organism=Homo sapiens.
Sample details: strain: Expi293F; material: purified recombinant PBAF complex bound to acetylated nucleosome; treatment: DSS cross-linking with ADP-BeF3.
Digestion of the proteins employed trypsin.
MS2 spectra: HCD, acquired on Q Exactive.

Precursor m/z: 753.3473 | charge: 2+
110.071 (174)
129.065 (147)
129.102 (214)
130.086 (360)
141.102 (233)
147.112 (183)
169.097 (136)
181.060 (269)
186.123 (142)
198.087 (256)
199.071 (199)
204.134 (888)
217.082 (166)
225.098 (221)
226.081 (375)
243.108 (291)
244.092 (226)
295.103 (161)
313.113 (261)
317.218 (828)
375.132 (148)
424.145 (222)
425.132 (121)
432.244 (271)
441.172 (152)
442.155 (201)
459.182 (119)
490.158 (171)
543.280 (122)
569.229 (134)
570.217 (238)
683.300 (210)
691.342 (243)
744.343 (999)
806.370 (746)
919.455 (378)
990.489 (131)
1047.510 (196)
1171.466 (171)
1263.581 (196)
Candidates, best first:
  QNSEQIDMQDIK[Carbamidomethyl], 0.65
Neutral mass: 1504.680 Da
Peak identities:
- 186.12: y1-H2O+
- 199.07: int SE-H2O
- 204.13: y1+
- 217.08: int SE
- 225.10: b2-H2O+
- 226.08: b2-NH3+
- 243.11: b2+
- 244.09: int QD
- 313.11: b3-NH3+
- 317.22: y2+
- 375.13: int DMQ
- 432.24: y3+
- 441.17: b4-H2O+
- 442.16: b4-NH3+
- 459.18: b4+
- 490.16: int DMQD
- 543.28: y4-NH3+
- 569.23: b5-H2O+
- 570.22: b5-NH3+
- 683.30: b6-NH3+
- 691.34: y5+
- 744.34: precursor-H2O++
- 806.37: y6+
- 919.46: y7+
- 1047.51: y8+
- 1171.47: b10-H2O+
- 1263.58: y10+